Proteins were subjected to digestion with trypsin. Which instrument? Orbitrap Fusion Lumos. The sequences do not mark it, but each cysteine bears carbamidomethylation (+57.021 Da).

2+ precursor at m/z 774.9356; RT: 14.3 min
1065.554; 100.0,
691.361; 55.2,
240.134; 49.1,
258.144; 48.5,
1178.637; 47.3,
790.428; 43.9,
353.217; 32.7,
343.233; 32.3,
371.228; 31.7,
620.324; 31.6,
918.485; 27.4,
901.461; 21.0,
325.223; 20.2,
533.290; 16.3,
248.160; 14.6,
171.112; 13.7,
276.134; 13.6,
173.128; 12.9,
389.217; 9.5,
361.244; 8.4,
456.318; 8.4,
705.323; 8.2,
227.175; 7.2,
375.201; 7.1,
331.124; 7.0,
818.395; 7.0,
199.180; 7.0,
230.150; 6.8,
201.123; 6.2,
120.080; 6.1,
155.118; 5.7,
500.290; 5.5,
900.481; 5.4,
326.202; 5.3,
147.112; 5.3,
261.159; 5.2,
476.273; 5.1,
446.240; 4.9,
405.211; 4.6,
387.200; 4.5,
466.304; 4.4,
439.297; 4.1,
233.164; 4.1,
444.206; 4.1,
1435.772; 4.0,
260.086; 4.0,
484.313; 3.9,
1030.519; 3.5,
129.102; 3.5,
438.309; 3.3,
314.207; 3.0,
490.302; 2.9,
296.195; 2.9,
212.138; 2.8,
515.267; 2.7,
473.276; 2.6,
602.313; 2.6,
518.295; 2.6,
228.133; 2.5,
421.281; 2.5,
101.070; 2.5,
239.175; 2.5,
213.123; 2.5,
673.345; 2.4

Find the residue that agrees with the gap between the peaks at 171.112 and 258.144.
The gap comes to 87.032. The residue that fits is serine (S), residue mass 87.032.

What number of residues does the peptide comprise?
The peptide is 15 residues long.

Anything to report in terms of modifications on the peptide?
Nope.

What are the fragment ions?
* 147.112 = y1 +K
* 248.160 = y2 +T
* 361.244 = y3 +I
* 476.273 = y4 +D
* 533.290 = y5 +G
* 620.324 = y6 +S
* 691.361 = y7 +A
* 790.428 = y8 +V
* 918.485 = y9 +Q
* 1065.554 = y10 +F
* 1178.637 = y11 +I
* 1435.772 = y14 +GSI
* 171.112 = b2 +IG
* 258.144 = b3 +S
* 371.228 = b4 +I
* 484.313 = b5 +I
* 129.102 = y1-H2O
* 343.233 = y3-H2O
* 602.313 = y6-H2O
* 673.345 = y7-H2O
* 900.481 = y9-H2O
* 901.461 = y9-NH3
* 240.134 = b3-H2O
* 353.217 = b4-H2O
* 466.304 = b5-H2O
* 230.150 = a3
* 456.318 = a5
* 173.128 = SI-CO internal
* 199.180 = II-CO internal
* 201.123 = SI internal
* 227.175 = II internal
* 228.133 = QV internal
* 233.164 = IF-CO internal
* 260.086 = SGD internal
* 261.159 = IF internal
* 276.134 = FQ internal
* 296.195 = SII-H2O internal
* 314.207 = SII internal
* 331.124 = ASGD internal
* 375.201 = FQV internal
* 389.217 = IFQ internal
* 446.240 = FQVA internal
* 101.070 = imm. Q
* 120.080 = imm. F

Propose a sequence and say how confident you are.
IGSIIFQVASGDITK
Reliability: 99%

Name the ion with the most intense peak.
The ion y10 gives the peak at m/z 1065.554; it corresponds to the last 10 residues (FQVASGDITK), charge 1+.

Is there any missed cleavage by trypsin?
None.

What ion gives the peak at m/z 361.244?
The peak at m/z 361.244 is the ion y3, which here means the last 3 residues (ITK), charge 1+.

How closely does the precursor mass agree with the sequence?
Theoretical m/z 774.9352; mass error +0.5 ppm.